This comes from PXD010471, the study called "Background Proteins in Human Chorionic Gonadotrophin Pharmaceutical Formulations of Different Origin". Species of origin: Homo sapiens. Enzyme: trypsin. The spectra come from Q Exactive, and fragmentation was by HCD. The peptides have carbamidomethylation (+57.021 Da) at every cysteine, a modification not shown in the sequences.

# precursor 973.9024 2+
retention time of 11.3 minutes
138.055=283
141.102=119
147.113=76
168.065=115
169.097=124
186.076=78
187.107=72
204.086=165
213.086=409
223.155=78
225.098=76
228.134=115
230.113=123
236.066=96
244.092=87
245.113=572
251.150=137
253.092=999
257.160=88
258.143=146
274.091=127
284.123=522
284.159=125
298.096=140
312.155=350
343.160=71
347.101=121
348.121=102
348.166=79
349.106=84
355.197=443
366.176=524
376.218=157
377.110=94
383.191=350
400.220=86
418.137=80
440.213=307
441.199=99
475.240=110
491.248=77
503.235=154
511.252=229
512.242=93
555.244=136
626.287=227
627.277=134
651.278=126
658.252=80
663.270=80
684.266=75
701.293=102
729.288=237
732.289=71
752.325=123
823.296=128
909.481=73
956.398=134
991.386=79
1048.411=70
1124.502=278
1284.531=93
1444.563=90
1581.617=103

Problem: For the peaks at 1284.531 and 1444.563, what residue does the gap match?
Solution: The distance between the peaks is 160.032, which fits the residue mass of cysteine (C) with carbamidomethylation, 160.031.

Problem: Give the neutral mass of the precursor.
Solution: The calculation (m/z − 1.00728) × 2 returns 1945.790 Da.

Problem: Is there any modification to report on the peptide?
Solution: The answer is no.

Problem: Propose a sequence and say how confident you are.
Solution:
1. DHIHCCPAGFTCDTQK | 99%

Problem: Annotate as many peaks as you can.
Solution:
- 147.113: y1 +K
- 376.218: y3 +TQ
- 491.248: y4 +D
- 651.278: y5 +C
- 752.325: y6 +T
- 1124.502: y10
- 1284.531: y11 +C
- 1444.563: y12 +C
- 1581.617: y13 +H
- 253.092: b2 +DH
- 366.176: b3 +I
- 503.235: b4 +H
- 663.270: b5 +C
- 823.296: b6 +C
- 991.386: b8 +PA
- 1048.411: b9 +G
- 257.160: y2-H2O
- 258.143: y2-NH3
- 348.166: b3-H2O
- 225.098: a2
- 475.240: a4
- 377.110: internal TCD

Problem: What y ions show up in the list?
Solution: y1, y3, y4, y5, y6, y10, y11, y12 and y13.

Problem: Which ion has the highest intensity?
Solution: Identity of m/z 253.092: b2 - the first 2 residues (DH), charge 1+.

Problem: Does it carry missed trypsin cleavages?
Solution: No, none.